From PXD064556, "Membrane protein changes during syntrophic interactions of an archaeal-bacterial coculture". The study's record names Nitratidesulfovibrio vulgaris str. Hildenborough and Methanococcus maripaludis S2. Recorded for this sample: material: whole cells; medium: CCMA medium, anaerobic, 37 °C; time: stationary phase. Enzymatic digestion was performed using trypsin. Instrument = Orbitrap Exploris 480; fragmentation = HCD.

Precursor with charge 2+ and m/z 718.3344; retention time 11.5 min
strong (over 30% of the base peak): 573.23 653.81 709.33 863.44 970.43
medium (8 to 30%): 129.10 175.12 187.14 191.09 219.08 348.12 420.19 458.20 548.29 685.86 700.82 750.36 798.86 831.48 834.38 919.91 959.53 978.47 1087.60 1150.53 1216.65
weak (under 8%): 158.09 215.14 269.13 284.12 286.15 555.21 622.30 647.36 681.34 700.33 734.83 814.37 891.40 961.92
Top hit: ERGDDIQMTASGR
Confidence: 0.99
Mods: none | Elemental formula: C55H94N20O23S | Calculated mass: 1434.6521 Da | Matched intensity: 48% | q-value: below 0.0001 | Protein match: DUF748 domain-containing protein (DVU_0961, Q72DG8) | Organism: Nitratidesulfovibrio vulgaris | Measured neutral mass: 1434.654 Da
Matched peaks: 709.33 -> precursor-H2O²⁺ | 863.44 -> y8 | 573.23 -> b5 | 653.81 -> y12²⁺ | 1150.53 -> y11 | 978.47 -> y9 | 458.20 -> b4 | 750.36 -> y7 | 175.12 -> y1 | 622.30 -> y6 | 814.37 -> b7 | 269.13 -> b2-NH3 | 286.15 -> b2 | 555.21 -> b5-H2O | 158.09 -> y1-NH3